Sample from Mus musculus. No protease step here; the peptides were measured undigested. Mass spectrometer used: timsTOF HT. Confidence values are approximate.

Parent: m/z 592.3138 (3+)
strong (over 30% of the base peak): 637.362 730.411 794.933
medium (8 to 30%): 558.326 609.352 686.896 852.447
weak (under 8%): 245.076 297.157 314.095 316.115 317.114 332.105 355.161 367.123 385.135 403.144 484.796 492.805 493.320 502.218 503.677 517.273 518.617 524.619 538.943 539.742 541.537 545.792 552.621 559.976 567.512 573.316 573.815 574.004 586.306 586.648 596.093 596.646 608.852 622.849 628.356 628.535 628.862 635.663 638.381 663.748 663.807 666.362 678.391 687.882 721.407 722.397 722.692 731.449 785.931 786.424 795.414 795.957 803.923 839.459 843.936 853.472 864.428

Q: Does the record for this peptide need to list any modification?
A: No reportable modification.

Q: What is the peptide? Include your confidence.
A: ADESVGTMGNRLQRIK (very high, 99%)

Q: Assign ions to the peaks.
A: {"int. DE": 245.076, "b3": 316.115, "b4-H2O": 385.135, "b4": 403.144, "y8++": 492.805, "b5": 502.218, "y9++": 558.326, "precursor-H2O+++": 586.306, "y10++": 608.852, "y10++ isotope": 609.352, "y11-H2O++": 628.356, "y11-H2O++ isotope": 628.862, "y11++": 637.362, "y12++": 686.896, "y13-H2O++": 721.407, "y13++": 730.411, "y14-H2O++": 785.931, "y14-NH3++": 786.424, "y14++": 794.933, "y15-NH3++": 843.936, "y15++": 852.447}

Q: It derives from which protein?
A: Fructose-bisphosphate aldolase B (Aldob, Q91Y97), residues 33 to 48.

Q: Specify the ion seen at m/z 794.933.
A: At m/z 794.933: y14++, corresponding to the last 14 residues (ESVGTMGNRLQRIK), charge 2+.